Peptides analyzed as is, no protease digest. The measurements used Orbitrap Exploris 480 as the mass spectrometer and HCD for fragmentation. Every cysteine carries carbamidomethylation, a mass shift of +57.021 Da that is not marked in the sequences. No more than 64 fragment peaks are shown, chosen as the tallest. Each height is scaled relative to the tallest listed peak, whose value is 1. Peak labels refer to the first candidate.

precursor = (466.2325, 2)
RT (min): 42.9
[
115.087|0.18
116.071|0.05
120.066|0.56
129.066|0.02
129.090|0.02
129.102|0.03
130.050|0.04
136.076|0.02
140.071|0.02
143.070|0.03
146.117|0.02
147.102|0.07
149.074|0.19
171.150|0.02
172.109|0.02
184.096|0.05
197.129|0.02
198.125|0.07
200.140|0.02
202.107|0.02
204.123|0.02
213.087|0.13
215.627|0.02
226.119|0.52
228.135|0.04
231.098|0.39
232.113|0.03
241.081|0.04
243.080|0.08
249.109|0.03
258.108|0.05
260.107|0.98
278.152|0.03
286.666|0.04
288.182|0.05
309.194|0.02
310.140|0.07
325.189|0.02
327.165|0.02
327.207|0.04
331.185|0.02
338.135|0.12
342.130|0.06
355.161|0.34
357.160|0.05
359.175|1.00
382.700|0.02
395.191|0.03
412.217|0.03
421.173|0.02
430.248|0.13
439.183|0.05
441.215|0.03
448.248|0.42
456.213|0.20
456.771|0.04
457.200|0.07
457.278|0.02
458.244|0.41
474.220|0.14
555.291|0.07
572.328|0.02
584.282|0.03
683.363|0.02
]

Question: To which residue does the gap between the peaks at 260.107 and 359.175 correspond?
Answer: A gap of 99.068 fits valine (V), residue mass 99.068.

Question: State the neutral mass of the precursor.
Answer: A neutral mass of 930.450 Da follows from (m/z − 1.00728) × 2.

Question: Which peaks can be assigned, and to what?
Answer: 120.066 y(1) +T; 249.109 y(2) +E; 474.220 y(4) +PQ; 260.107 b(2) +MQ; 359.175 b(3) +V; 458.244 b(4) +V; 231.098 y(2)-H2O; 456.213 y(4)-H2O; 243.080 b(2)-NH3; 441.215 b(4)-NH3; 232.113 a(2); 331.185 a(3); 430.248 a(4); 197.129 internal VP; 198.125 internal PQ-CO; 200.140 internal QV-CO; 226.119 internal PQ; 228.135 internal QV; 258.108 internal QE; 325.189 internal VPQ; 355.161 internal PQE

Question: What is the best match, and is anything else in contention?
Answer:
- MQVVPQET: 99%

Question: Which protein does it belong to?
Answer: Large neutral amino acids transporter small subunit 1 (SLC7A5, Q01650), residues 500 to 507.

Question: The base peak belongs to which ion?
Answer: The peak at m/z 359.175 is b(3): the first 3 residues (MQV), charge 1+.